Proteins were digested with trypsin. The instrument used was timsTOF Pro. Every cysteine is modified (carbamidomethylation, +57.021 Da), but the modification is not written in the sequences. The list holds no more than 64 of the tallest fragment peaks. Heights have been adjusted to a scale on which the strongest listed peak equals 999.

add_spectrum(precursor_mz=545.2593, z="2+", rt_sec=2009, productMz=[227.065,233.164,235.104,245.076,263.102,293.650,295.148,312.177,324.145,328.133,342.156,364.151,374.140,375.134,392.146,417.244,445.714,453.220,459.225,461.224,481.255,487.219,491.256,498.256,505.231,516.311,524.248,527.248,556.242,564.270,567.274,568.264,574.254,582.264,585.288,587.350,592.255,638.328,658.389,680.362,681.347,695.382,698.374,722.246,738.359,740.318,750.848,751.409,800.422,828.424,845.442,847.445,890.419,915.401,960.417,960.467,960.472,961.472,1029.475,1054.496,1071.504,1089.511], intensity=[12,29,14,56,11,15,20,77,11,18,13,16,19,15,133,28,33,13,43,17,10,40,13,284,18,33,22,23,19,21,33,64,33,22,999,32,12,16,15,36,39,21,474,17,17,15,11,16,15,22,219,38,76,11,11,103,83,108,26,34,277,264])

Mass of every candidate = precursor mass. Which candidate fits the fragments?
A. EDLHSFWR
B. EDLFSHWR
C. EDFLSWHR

C fits best. Tally of matched b and y ions: 4 for A, 8 for B and 11 for C.

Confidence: very strong
Identified fragments:
ion	m/z
b2-18	227.065
b2	245.076
DF internal	263.102
y2-17	295.148
y2	312.177
WH internal	324.145
a3	364.151
b3-18	374.140
b3	392.146
b4-18	487.219
y3	498.256
b4	505.231
y4-18	567.274
y4-17	568.264
b5-18	574.254
y4	585.288
b5	592.255
y5-18	680.362
y5-17	681.347
y5	698.374
y6-17	828.424
y6	845.442
b7	915.401
y7	960.467
y7 M+1	961.472
prec	1089.511